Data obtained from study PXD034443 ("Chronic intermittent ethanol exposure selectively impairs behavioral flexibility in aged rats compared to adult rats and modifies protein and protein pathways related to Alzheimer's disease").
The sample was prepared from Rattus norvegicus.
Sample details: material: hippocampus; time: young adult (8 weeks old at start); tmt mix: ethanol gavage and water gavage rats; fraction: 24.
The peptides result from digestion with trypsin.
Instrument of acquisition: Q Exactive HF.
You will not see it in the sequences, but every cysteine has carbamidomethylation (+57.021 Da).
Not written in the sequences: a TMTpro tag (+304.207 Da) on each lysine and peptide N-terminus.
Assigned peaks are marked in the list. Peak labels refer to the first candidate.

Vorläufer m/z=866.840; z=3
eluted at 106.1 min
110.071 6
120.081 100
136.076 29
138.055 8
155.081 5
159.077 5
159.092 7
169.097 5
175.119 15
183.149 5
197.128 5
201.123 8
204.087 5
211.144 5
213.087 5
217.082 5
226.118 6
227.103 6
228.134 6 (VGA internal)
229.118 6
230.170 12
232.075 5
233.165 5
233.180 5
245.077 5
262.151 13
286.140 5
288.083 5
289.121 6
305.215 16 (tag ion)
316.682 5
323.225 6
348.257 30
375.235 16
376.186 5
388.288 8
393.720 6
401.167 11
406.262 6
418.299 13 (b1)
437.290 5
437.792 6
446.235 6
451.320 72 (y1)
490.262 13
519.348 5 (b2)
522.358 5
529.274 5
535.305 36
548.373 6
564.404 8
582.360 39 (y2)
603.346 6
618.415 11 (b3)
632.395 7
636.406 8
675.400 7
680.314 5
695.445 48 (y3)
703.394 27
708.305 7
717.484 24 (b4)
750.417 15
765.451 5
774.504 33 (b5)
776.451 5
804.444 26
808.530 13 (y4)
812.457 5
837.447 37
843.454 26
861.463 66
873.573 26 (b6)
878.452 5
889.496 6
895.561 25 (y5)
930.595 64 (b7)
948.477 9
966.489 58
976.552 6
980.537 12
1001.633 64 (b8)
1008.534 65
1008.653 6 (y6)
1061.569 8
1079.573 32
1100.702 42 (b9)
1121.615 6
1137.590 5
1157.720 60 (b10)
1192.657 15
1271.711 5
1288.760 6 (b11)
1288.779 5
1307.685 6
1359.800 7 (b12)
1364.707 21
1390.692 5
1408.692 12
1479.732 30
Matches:
1. ITVVGVGAVGMACAISILMK [0.99]
Modified residues: only the fixed ones; Formula: C103[13C]14H206N24[15N]4O30S3; Explained intensity: 36%; Bonds covered: 18 of 19; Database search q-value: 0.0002; Observed mass: 2597.498 Da; Residues the ladder does not order: C13-A14